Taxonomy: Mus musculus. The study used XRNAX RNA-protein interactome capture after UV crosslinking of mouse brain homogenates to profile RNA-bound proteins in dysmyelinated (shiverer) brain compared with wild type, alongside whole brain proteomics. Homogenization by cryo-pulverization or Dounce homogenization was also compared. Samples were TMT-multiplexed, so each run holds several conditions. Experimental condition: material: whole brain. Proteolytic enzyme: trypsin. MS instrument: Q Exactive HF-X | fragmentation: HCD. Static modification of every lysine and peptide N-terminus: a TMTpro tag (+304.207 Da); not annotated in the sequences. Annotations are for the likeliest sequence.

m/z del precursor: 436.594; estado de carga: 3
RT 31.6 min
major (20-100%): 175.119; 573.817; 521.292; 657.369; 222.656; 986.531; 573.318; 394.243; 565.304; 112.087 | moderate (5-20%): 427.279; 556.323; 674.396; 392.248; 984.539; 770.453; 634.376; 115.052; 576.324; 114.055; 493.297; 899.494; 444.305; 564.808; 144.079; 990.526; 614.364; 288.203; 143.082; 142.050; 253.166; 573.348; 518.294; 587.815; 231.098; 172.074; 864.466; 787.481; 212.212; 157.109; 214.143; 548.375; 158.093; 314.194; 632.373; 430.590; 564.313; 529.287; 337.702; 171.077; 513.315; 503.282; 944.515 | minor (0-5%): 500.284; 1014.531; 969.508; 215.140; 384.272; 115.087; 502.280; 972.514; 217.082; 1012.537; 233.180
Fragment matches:
175.119	y1 +R
444.305	y3 +LR
222.656	y3 2+
573.348	y4 +E
674.396	y5 +T
337.702	y5 2+
787.481	y6 +I
394.243	y6 2+
392.248	b1 +S
521.292	b2 +E
634.376	b3 +I
864.466	b5 +TE
157.109	y1-H2O
158.093	y1-NH3
314.194	y2-NH3
427.279	y3-NH3
214.143	y3-NH3 2+
556.323	y4-NH3
657.369	y5-NH3
770.453	y6-NH3
899.494	y7-NH3
503.282	b2-H2O
493.297	a2
430.590	precursor-H2O 3+
215.140	internal IT
231.098	internal TE
500.284	internal TELR
112.087	immonium R-NH3
Best match: SEITELRR, 0.99
Mods: only the fixed ones
Formula: C49[13C]7H99N15[15N]2O18
Monoisotopic mass: 1306.7530 Da
Explained intensity: 56%
Bond coverage: 6 of 7
Observed mass: 1306.760 Da
Residues whose order the peaks leave open: L6-R7